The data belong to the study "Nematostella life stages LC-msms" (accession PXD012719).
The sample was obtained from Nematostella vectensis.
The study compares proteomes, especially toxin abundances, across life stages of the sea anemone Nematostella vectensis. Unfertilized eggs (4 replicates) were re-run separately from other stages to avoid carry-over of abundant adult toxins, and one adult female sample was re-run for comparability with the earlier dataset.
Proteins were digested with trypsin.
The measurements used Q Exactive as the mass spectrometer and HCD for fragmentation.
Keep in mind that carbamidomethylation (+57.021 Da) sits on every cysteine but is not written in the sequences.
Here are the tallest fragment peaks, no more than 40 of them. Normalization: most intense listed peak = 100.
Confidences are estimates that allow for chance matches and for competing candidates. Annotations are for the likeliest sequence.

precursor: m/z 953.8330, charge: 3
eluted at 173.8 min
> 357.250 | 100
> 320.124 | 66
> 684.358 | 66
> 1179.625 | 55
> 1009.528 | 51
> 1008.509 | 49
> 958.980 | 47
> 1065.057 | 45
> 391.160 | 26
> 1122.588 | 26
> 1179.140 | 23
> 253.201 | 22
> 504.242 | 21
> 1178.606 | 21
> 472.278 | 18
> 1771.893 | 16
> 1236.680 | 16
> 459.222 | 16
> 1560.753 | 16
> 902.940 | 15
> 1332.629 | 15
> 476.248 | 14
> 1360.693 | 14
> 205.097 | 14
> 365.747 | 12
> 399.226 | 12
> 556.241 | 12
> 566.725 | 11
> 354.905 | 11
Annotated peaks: 205.097 is b2; 320.124 is b3; 357.250 is y3; 391.160 is b4; 472.278 is y4; 476.248 is a5; 504.242 is b5; 684.358 is y6; 958.980 is y16++; 1008.509 is y17++; 1065.057 is y18++; 1178.606 is y20++; 1360.693 is y11
Possible identities:
- GFDALLNLVLDNTIEYLRDPDDPLK - 0.90
Mods: none
Elemental formula: C129H203N31O42
Calculated mass: 2858.4702 Da
Bonds covered: 11 of 24
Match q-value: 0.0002
Protein's organism: Nematostella vectensis